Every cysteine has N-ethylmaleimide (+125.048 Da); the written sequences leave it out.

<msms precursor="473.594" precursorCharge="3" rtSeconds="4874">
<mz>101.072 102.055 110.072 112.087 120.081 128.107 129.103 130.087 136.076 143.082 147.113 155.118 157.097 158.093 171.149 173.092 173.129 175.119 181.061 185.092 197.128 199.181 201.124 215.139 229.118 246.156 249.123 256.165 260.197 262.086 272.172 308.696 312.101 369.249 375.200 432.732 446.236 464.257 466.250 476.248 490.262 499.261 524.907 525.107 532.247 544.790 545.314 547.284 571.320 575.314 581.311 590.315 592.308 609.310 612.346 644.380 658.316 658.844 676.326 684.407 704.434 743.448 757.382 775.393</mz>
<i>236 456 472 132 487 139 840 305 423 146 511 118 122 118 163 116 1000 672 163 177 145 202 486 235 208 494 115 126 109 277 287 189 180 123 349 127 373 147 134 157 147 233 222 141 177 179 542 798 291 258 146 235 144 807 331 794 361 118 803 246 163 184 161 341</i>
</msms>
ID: M(+15.99)KVGIVVETAEAR (99%)
Modified residues: oxidation on M1
Chemical formula: C60H107N17O20S
Monoisotopic mass: 1417.7599 Da
Intensity explained: 33%
Bonds covered: 7 of 12
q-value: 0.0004
Source protein: Glutamate synthase [NADH] (Glts, M9NFH8)
Protein positions: 734-746
Observed mass: 1417.760 Da
Annotation: y1 at 175.119, y2 at 246.156, y4 at 446.236, y5 at 547.284, y6 at 676.326, y7 at 775.393, b5 at 545.314, b6 at 644.380, b7 at 743.448, y1-17 at 158.093, y6-18 at 658.316, y7-18 at 757.382, internal-VGIV at 369.249, immonium E at 102.055, immonium R-17 at 112.087

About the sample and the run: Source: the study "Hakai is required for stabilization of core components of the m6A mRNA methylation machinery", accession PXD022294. The sample comes from Drosophila melanogaster. Recorded for this sample: strain: S2R+; material: cells; genotype: control knockdown (lacZ dsRNA). Digested with trypsin. Fragmentation was carried out by HCD, with Q Exactive Plus as the instrument.